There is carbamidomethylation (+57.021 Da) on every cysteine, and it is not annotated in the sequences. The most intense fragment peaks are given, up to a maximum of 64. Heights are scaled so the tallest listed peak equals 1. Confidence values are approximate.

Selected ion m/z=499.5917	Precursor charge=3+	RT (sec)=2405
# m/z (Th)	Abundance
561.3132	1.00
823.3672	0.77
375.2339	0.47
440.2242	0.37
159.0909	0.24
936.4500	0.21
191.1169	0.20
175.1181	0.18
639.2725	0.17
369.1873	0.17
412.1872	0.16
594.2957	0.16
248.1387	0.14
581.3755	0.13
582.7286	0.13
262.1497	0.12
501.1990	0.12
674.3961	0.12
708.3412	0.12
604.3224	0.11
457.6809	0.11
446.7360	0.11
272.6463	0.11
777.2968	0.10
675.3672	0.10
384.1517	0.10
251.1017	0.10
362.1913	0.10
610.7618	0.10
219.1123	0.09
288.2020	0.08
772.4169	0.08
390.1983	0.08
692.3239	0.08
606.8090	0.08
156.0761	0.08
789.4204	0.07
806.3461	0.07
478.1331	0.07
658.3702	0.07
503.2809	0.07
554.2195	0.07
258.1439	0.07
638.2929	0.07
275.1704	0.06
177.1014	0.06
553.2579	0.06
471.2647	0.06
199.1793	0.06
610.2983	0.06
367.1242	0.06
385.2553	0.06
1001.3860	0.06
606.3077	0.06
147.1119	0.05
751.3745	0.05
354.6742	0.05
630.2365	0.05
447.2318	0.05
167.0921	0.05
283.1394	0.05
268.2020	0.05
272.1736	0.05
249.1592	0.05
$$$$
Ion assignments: 159.0909: immonium W; 175.1181: y1; 262.1497: y2; 272.6463: y4-NH3++; 354.6742: b7++; 369.1873: b3; 375.2339: y3; 384.1517: internal-PGND; 412.1872: b8++; 440.2242: b4; 553.2579: b10-NH3++; 561.3132: y4; 594.2957: b6; 674.3961: y5; 708.3412: b7; 789.4204: y6; 806.3461: b8-NH3; 823.3672: b8; 936.4500: b9
Proposed peptide: RPDAPGNDLWLSR (confident)
PTMs: none
Chemical formula: C65H101N21O20
Mass error: +0.1 ppm
Explained intensity: 55%
Measured neutral mass: 1495.753 Da
Residues the ladder does not order: R1-D3, P5-G6

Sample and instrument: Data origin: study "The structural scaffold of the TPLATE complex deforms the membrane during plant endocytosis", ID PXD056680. The sample analysed here came from Arabidopsis thaliana. Digested with trypsin.